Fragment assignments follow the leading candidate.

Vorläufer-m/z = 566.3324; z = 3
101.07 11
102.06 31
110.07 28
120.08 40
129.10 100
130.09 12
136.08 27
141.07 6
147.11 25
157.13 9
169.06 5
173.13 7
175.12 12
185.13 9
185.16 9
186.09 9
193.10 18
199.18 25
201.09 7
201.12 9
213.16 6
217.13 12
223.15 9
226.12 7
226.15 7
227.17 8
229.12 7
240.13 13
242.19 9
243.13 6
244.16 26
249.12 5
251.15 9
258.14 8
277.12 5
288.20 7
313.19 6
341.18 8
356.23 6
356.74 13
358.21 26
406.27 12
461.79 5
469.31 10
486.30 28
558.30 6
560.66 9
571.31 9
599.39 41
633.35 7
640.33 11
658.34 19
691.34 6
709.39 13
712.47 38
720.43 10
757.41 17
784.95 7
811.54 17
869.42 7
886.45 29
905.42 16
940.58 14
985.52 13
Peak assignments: y1 +K at 147.11, y2 +P at 244.16, y3 +N at 358.21, y4 +K at 486.30, y5 +I at 599.39, y6 +L at 712.47, y6++ at 356.74, y7 +V at 811.54, y7++ at 406.27, y8 +E at 940.58, y13++ at 720.43, y14++ +E at 784.95, b2 +KE at 258.14, b5 +ALE at 571.31, b6 +S at 658.34, b7 +V at 757.41, b8 +E at 886.45, b9 +V at 985.52, y1-H2O at 129.10, y1-NH3 at 130.09, y2-H2O at 226.15, y3-NH3 at 341.18, y8-H2O++ at 461.79, b2-H2O at 240.13, b6-H2O at 640.33, b8-NH3 at 869.42, precursor-NH3+++ at 560.66, internal-AL-CO at 157.13, internal-AL at 185.13, internal-VL-CO at 185.16, internal-LI-CO at 199.18, internal-EA at 201.09, internal-VE-CO at 201.12, internal-VL at 213.16, internal-LI at 227.17, internal-VE at 229.12, internal-IK at 242.19, internal-LE at 243.13, internal-IKN at 356.23, internal-LIKN at 469.31, immonium E at 102.06
Proposed peptide: KEALESVEVLIKNPK - 99%
Modifications: none
Calculated monoisotopic mass: 1695.9771 Da
Matched intensity: 71%
Bond coverage: 12 of 14
Source protein: Cytoskeleton-associated protein 5 (CKAP5, Q14008)
Location: 297-311

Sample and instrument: Species sampled: Homo sapiens. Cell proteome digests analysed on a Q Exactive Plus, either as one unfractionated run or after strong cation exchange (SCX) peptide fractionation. The digest was prepared with trypsin. Spectra were acquired by HCD fragmentation.